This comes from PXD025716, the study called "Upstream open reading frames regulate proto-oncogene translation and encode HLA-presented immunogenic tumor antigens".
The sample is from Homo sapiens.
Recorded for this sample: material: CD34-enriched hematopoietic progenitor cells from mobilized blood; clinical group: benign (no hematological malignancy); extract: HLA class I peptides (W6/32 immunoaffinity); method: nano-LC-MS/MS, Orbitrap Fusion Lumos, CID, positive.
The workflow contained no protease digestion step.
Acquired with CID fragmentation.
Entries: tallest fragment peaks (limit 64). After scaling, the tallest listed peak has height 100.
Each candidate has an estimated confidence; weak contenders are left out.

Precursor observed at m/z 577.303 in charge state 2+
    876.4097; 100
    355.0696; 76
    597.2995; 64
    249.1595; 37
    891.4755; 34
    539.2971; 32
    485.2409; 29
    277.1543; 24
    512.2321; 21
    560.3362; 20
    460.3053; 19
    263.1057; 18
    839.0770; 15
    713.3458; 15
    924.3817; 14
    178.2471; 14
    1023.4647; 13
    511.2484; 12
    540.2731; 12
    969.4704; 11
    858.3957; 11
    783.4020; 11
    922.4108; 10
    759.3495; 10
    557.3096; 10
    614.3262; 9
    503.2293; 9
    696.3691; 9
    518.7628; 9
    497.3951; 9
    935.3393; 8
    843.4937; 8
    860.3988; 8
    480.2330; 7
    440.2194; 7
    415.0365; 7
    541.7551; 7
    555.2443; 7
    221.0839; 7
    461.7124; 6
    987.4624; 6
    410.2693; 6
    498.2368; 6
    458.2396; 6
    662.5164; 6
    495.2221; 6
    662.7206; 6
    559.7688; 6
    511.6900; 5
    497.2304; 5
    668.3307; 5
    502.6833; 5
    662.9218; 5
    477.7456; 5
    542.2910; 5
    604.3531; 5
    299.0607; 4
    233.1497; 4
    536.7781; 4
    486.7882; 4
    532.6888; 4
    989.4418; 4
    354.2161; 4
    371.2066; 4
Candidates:
  ALWSVGGEVHV | 0.99
PTMs: none
Formula: C53H80N14O15
Matched intensity: 24%
Backbone bonds with an ion: 7 of 10
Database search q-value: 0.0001
Species: Homo sapiens
Observed mass: 1152.591 Da
Order taken from the database: A1-L2, G7-E8, V9-H10
Labelled peaks: {"354.2161": "y3", "540.2731": "y5", "597.2995": "y6", "696.3691": "y7", "783.4020": "y8", "969.4704": "y9", "485.2409": "y9²⁺", "371.2066": "b3", "458.2396": "b4", "557.3096": "b5", "614.3262": "b6", "518.7628": "b10²⁺", "539.2971": "b5-H2O"}